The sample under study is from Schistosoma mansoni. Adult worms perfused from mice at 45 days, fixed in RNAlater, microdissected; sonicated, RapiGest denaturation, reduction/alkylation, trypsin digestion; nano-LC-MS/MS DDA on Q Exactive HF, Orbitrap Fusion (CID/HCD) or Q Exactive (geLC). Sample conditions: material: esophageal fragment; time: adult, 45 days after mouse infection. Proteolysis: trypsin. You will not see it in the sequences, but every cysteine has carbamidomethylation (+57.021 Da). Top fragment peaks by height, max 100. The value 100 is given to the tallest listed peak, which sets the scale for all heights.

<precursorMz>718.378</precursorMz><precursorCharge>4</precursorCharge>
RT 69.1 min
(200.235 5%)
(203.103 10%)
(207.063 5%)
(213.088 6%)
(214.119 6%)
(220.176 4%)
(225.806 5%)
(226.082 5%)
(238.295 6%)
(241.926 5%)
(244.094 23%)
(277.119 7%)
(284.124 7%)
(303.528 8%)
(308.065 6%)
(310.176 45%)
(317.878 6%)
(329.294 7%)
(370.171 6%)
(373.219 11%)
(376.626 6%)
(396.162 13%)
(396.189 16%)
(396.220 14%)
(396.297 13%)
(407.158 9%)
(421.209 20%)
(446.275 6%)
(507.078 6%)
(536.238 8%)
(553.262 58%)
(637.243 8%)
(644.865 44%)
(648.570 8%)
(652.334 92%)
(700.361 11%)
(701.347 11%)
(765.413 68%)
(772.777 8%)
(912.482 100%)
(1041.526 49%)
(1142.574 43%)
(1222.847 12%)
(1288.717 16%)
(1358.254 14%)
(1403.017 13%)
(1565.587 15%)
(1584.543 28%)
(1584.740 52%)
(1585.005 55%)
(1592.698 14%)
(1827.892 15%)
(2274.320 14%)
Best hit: RFNRYPLIIDPSGQATEFLVNEYK
P(correct): 90%
Monoisotopic mass: 2869.4763 Da; Bonds covered: 8 of 23; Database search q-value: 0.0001
Ions assigned: y2+ 310.176 | y4+ 553.262 | y5+ 652.334 | y6+ 765.413 | y7+ 912.482 | y8+ 1041.526 | y9+ 1142.574 | b10+ 1288.717 | b10++ 644.865 | y3-H2O+ 421.209 | y4-NH3+ 536.238 | internal DP 213.088 | internal VN 214.119 | internal NE-H2O 226.082 | internal NE 244.094 | internal EF 277.119 | internal PSGQ 370.171 | internal NEY 407.158